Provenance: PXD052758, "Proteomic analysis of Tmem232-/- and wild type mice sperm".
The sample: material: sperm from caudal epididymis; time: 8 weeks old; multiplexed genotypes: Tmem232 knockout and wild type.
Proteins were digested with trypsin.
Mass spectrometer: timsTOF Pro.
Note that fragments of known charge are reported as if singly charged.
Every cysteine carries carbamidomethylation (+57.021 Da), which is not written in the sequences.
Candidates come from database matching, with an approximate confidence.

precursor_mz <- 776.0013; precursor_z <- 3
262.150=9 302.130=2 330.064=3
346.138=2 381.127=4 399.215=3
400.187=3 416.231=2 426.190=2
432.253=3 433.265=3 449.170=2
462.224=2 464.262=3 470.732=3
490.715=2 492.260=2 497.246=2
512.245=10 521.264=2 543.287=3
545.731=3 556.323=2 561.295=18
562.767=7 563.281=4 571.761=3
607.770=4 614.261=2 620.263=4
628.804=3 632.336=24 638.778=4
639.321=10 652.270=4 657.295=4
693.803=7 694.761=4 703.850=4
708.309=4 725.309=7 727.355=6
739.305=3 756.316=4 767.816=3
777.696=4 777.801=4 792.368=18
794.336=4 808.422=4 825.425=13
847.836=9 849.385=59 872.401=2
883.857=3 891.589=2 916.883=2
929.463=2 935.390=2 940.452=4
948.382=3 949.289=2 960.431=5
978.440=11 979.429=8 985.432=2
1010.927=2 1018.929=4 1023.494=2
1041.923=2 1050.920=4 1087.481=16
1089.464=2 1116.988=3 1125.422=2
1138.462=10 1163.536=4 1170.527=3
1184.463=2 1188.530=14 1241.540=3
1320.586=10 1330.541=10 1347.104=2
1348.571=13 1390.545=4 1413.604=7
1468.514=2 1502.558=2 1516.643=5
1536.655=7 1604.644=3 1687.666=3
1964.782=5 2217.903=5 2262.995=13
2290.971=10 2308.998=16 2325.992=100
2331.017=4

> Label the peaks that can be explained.
y2 262.150
y4 432.253
SVDM(ox) internal 449.170
b8-NH3^2 462.224
a4 464.262
b8^2 470.732
b4 492.260
y5-H2O 543.287
y5 561.295
y11^2 620.263
y6 632.336
b5 639.321
b12^2 739.305
b13^2 767.816
y7 792.368
b7 825.425
b14^2 847.836
y8 849.385
b8 940.452
y9-H2O 960.431
y9 978.440
y18-CH4SO^2 1018.929
b9-CH4SO 1023.494
y18-H2O^2 1041.923
y18^2 1050.920
b9 1087.481
y10 1138.462
b10-H2O 1170.527
b10 1188.530
b11-H2O 1330.541
b11 1348.571
b12-CH4SO 1413.604
b13-H2O 1516.643
y15 1687.666
precursor 2325.992

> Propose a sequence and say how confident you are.
PKHEFSVDM(ox)TCEGCAEAVSR
Certainty: 99%
Next best: -

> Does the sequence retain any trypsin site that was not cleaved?
The number of missed sites is 1: after K2.

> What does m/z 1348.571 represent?
Identity of m/z 1348.571: b11 - the first 11 residues (PKHEFSVDMTC), charge 1+.

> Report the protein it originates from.
Copper transport protein ATOX1 (Atox1, O08997), residues 2 to 21.

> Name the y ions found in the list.
y2, y4, y5, y6, y7, y8, y9, y10, y11, y15 and y18.